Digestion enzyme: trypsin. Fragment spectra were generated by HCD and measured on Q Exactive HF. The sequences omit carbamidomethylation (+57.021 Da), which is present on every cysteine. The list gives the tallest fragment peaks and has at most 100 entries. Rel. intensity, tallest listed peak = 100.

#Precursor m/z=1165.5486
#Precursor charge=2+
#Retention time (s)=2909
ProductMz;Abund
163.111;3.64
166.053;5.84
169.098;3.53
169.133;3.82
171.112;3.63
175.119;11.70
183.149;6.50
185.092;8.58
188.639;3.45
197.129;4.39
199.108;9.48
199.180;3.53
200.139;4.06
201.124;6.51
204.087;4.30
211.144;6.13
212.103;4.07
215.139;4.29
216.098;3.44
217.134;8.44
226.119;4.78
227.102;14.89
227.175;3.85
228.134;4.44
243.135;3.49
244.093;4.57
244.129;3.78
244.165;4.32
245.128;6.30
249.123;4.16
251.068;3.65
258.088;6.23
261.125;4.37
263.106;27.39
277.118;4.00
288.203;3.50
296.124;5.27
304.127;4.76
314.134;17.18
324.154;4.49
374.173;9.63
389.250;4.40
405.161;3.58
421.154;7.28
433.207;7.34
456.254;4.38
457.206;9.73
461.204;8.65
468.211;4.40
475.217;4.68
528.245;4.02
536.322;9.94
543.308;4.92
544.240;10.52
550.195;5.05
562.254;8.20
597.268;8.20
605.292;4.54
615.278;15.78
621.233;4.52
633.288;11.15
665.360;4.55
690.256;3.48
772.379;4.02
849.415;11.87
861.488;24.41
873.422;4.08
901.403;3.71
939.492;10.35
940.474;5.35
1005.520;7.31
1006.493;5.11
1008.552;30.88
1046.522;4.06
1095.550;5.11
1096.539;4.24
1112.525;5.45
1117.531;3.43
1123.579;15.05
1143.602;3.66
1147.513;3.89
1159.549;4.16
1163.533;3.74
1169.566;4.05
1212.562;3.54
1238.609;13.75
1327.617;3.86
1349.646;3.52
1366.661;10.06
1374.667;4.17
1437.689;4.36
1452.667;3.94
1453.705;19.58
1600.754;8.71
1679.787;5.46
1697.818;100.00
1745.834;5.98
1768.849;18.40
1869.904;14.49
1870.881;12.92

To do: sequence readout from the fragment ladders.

The precursor appears at m/z 1165.5486 with charge 2+; its neutral mass is 2329.083 Da.

y ions, from the C-terminus, starting at water plus a proton (19.018):
y1 175.119: +156.101 = R
y2 288.203: +113.084 = L/I
y3 389.250: +101.047 = T
y4 536.322: +147.072 = F
y5 665.360: +129.038 = E
y7 861.488: +196.128 = a gap (could be P + V, in either order)
y8 1008.552: +147.064 = F
y9 1123.579: +115.027 = D
y10 1238.609: +115.030 = D
y11 1366.661: +128.052 = Q
y12 1453.705: +87.044 = S
y13 1600.754: +147.049 = F
y14 1697.818: +97.064 = P
y15 1768.849: +71.031 = A
y16 1869.904: +101.055 = T
From: last y ion; to: whole peptide (MH+); difference: 460.19 = an open gap

b ladder from the N-terminus, baseline proton = 1.007:
b2 185.092: +184.085 = a gap (could be P + S, in either order)
b3 314.134: +129.042 = E
b4 461.204: +147.070 = F
b5 562.254: +101.050 = T
b6 633.288: +71.034 = A

Combined: (184.085 Da)EFTAPFSQDDF(196.128 Da)EFTLR. These steps give only the mass of each gap. Any L could be I.

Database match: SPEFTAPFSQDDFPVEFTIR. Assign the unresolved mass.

184.085 = SP (calculated 184.085)
196.128 = PV (calculated 196.121)
Peptide mass: 2329.090 Da (calculated).

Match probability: 99%
Interpreted peaks: 175.119 = y_1 | 288.203 = y_2 | 389.250 = y_3 | 536.322 = y_4 | 665.360 = y_5 | 861.488 = y_7 | 1008.552 = y_8 | 1123.579 = y_9 | 1238.609 = y_10 | 1366.661 = y_11 | 1453.705 = y_12 | 1600.754 = y_13 | 1697.818 = y_14 | 849.415 = y_14^2 | 1768.849 = y_15 | 1869.904 = y_16 | 185.092 = b_2 | 314.134 = b_3 | 461.204 = b_4 | 562.254 = b_5 | 633.288 = b_6 | 1349.646 = y_11-17 | 1679.787 = y_14-18 | 296.124 = b_3-18 | 544.240 = b_5-18 | 615.278 = b_6-18 | 433.207 = a_4 | 605.292 = a_6 | 169.098 = internal AP | 169.133 = internal PV-28 | 197.129 = internal PV | 199.108 = internal PE-28 | 215.139 = internal TI | 216.098 = internal SQ | 217.134 = internal PF-28 | 227.102 = internal PE | 244.093 = internal QD | 245.128 = internal PF | 249.123 = internal FT | 277.118 = internal EF | 374.173 = internal PEF | 475.217 = internal PEFT